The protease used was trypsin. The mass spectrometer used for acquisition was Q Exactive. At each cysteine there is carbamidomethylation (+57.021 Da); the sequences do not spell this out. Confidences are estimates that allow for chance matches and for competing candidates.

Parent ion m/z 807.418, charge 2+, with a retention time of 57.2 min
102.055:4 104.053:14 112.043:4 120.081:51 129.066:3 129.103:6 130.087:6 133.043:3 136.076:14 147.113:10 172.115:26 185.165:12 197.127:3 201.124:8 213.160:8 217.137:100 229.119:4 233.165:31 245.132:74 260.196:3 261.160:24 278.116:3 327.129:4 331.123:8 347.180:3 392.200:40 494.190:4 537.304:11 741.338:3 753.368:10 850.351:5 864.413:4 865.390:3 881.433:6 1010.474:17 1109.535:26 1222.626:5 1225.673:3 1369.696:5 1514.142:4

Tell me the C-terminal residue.
That is lysine (K).

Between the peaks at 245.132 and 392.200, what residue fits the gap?
A difference of 147.068 is observed; it matches phenylalanine (F), residue mass 147.068.

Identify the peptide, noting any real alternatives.
#1 MIFIVEQSENYIK (prob. 0.99)

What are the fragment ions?
ion	m/z
a2	217.137
b2	245.132
imm. F	120.081
b3	392.200
internal-IF-28	233.165
y9	1109.535
internal-IF	261.160
y8	1010.474
imm. M	104.053
imm. Y	136.076
internal-IV-28	185.165
y4	537.304
y1	147.113
y6	753.368
internal-IV	213.160
internal-SEN	331.123
internal-VE-28	201.124
y1-17	130.087
y7	881.433
y1-18	129.103
y10	1222.626
y11	1369.696
internal-SENY	494.190
y7-17	864.413
internal-VE	229.119
imm. E	102.055
y2	260.196

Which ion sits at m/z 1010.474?
The ion observed at m/z 1010.474 is y8. It represents the last 8 residues (EQSENYIK), charge 1+.

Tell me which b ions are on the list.
b2 and b3.